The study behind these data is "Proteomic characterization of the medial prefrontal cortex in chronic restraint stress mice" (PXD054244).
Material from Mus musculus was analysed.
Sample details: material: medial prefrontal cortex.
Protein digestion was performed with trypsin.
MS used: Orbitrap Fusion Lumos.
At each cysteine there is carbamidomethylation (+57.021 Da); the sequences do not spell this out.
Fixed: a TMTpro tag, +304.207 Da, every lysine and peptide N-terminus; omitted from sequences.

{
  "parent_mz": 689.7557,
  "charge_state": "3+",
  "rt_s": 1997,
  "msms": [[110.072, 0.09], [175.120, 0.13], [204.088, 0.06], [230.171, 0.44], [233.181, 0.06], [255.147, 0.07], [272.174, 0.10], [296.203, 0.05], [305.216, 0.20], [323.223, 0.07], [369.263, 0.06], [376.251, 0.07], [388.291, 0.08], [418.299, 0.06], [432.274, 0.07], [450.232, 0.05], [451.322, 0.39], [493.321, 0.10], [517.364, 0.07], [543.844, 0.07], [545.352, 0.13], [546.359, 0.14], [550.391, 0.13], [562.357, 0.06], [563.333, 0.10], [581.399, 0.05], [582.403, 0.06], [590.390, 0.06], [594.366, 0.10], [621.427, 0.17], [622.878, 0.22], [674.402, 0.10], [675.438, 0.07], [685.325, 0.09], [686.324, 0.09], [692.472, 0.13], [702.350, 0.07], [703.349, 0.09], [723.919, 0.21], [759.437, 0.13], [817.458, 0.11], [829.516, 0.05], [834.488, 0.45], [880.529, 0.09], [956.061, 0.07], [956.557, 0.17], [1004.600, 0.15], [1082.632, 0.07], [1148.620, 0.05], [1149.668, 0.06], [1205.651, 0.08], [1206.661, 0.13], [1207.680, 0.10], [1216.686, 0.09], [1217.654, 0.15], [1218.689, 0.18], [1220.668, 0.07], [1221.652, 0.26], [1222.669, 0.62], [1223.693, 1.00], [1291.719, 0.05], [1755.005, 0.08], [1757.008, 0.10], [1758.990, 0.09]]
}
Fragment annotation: 451.322 y(1) +K, 550.391 y(2) +V, 621.427 y(3) +A, 692.472 y(4) +A, 880.529 y(6) +GM, 1082.632 y(8) +TT, 369.263 b(1) 2+ +K, 493.321 b(3) 2+ +TF, 543.844 b(4) 2+ +T, 594.366 b(5) 2+ +T, 622.878 b(6) 2+ +G, 723.919 b(8) 2+ +MA, 759.437 b(9) 2+ +A, 675.438 y(4)-NH3, 305.216 cleaved tag
Best hit: KTFTTGMAAVK (near certain, 99%)
Modifications: only the fixed ones; Formula: C75[13C]21H162N16[15N]6O24S; Theoretical neutral mass: 2066.2380 Da; Error: +3.5 ppm; Explained intensity: 24%; Backbone bonds with an ion: 9 of 10; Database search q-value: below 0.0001; Order not fixed by the main ion series: T2-F3